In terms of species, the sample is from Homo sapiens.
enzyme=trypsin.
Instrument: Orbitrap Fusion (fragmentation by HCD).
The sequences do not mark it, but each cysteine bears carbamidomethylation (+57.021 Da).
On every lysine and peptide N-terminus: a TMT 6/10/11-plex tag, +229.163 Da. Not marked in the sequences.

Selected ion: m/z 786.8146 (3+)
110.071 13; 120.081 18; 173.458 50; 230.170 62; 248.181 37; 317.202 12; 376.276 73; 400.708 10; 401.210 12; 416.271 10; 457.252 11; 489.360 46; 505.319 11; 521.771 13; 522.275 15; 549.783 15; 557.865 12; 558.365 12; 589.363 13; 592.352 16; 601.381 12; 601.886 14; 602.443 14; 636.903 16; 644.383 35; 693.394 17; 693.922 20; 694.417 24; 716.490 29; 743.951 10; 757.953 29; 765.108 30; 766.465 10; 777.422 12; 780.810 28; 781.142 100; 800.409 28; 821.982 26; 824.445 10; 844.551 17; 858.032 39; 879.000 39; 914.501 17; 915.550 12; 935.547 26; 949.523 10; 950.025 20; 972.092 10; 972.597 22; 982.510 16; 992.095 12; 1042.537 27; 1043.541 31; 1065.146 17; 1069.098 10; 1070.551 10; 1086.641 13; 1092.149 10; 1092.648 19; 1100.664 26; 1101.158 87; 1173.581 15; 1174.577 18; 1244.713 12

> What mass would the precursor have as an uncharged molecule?
2357.422 Da, calculated as (m/z − 1.00728) × 3.

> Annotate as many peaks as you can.
y1 +K 376.276 | y2 +L 489.360 | y3 +I 602.443 | y4 +N 716.490 | y5 +Q 844.551 | y6 +Q 972.597 | y7 +N 1086.641 | y9 +SA 1244.713 | y11^2 +KL 858.032 | y12^2 +D 915.550 | y13^2 +L 972.092 | b1 +S 317.202 | b2 +V 416.271 | b4 +LD 644.383 | b6^2 +KL 557.865 | b7^2 +S 601.381 | b8^2 +A 636.903 | b9^2 +N 693.922 | b10^2 +Q 757.953 | b11^2 +Q 821.982 | b12^2 +N 879.000 | b13^2 +I 935.547 | b14^2 +L 992.095 | parent-H2O^3 780.810 | parent-NH3^3 781.142 | cleaved tag 230.170 | b6^2 iso1 558.365 | b7^2 iso1 601.886

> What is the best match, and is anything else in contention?
#1 SVLDKLSANQQNILK: 0.99
Probable second peptide in the scan: AQGGQELEMISGTMTSEK (3+), giving y2 505.319 | y3 592.352 | b6 800.409 | y5 824.445 | y7 982.510 | b8 1042.537 | b9 1173.581